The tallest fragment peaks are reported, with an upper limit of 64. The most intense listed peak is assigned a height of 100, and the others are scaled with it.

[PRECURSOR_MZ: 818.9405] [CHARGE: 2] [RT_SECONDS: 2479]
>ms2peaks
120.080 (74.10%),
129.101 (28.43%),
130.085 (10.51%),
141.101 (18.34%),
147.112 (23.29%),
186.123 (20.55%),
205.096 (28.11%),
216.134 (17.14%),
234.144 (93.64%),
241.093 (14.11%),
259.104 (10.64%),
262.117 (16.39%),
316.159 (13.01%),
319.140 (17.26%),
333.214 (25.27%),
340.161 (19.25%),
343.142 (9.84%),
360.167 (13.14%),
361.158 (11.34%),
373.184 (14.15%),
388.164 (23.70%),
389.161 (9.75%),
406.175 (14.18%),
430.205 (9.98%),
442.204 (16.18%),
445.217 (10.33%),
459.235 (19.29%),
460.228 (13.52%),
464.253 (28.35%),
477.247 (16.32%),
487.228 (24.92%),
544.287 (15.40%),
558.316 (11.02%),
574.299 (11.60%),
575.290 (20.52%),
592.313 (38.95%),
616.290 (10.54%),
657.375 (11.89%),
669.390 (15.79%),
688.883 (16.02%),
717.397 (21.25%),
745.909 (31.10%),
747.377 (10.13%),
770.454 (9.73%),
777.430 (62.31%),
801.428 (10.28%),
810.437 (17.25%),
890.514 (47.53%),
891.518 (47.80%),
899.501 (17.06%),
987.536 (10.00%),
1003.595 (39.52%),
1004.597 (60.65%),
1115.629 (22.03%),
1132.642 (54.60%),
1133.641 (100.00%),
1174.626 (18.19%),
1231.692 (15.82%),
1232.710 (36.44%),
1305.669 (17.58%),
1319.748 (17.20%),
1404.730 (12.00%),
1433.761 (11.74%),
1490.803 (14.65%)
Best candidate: FGGGSVELLK[Carbamidomethyl]QMVSK 0.90
Modified residues: carbamidomethylation on K10
Elemental formula: C72H121N19O22S
Mass error: +0.6 ppm
Bonds covered: 13 of 14
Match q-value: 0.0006
Protein's organism: Mus musculus
Precursor neutral mass: 1635.866 Da
Residues whose order the peaks leave open: F1-G2
Peak labels: y1 = 147.112; y2 = 234.144; y3 = 333.214; y4 = 464.253; y5 = 592.313; y6 = 777.430; y7 = 890.514; y8 = 1003.595; y9 = 1132.642; y10 = 1231.692; b2 = 205.096; b3 = 262.117; b4 = 319.140; b5 = 406.175; b8 = 747.377; y1-H2O = 129.101; y1-NH3 = 130.085; y2-H2O = 216.134; y5-H2O = 574.299; y5-NH3 = 575.290; y9-NH3 = 1115.629; y9-NH3²⁺ = 558.316; b5-H2O = 388.164; b6-H2O = 487.228; prec-NH3²⁺ = 810.437; int(GGGS) = 259.104; int(K[Carbamidomethyl]QMV) = 544.287; imm. F = 120.080; y7 13C = 891.518

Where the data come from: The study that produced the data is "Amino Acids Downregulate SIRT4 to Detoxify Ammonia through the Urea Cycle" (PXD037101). Sample: Mus musculus. Recorded for this sample: material: liver; extract: carbamyl-lysine peptide immunoenrichment. Enzyme: trypsin. Spectra from Orbitrap Fusion Lumos, fragmentation method HCD.